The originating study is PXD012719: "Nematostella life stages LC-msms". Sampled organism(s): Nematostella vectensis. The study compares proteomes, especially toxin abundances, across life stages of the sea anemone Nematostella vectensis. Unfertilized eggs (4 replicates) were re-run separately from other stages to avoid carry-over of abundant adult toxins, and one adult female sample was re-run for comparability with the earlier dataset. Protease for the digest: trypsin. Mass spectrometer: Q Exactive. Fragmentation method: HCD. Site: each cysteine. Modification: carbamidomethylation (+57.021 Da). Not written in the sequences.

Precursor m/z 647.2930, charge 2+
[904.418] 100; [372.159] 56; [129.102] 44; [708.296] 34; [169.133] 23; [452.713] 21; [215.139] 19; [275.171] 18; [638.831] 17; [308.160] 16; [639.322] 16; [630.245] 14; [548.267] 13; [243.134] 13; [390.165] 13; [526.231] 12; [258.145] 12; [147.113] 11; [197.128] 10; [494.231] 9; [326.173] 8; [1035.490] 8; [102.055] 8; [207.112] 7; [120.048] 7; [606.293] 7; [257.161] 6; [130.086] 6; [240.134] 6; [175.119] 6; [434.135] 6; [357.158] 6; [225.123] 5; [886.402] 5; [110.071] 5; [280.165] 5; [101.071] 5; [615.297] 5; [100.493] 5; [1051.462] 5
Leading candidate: ELM[+15.9949]PVCGTDQK [high, 99%]
Mods: oxidation on M3
Elemental formula: C52H88N14O20S2
Calculated mass: 1292.5741 Da
Precursor mass error: -2.0 ppm
Source protein: Kazal-like domain-containing protein (NEMVEDRAFT_v1g113651, A7SCV8)
Position in protein: 16-26
Taxon: Nematostella vectensis
Stretches of unproven order: E1-L2, P4-V5, G7-D9
Peak labels:
[904.418] 100 [y8]; [372.159] 56 [b3-H2O]; [129.102] 44 [y1-H2O]; [708.296] 34 [y6]; [169.133] 23 [internal PV-CO]; [452.713] 21 [y8++]; [215.139] 19 [a2]; [275.171] 18 [y2]; [638.831] 17 [?]; [308.160] 16 [?]; [639.322] 16 [?]; [630.245] 14 [?]; [548.267] 13 [y5]; [243.134] 13 [b2]; [390.165] 13 [?]; [526.231] 12 [y9++]; [258.145] 12 [y2-NH3]; [147.113] 11 [y1]; [197.128] 10 [internal PV]; [494.231] 9 [y9-CH4SO++]; [326.173] 8 [b3-CH4SO]; [1035.490] 8 [?]; [102.055] 8 [a1]; [207.112] 7 [?]; [120.048] 7 [?]; [606.293] 7 [?]; [257.161] 6 [y2-H2O]; [130.086] 6 [y1-NH3]; [240.134] 6 [?]; [175.119] 6 [?]; [434.135] 6 [internal CGTD]; [357.158] 6 [internal PVC]; [225.123] 5 [b2-H2O]; [886.402] 5 [y8-H2O]; [110.071] 5 [?]; [280.165] 5 [?]; [101.071] 5 [Q immonium]; [615.297] 5 [prec-CH4SO++]; [100.493] 5 [?]; [1051.462] 5 [y9]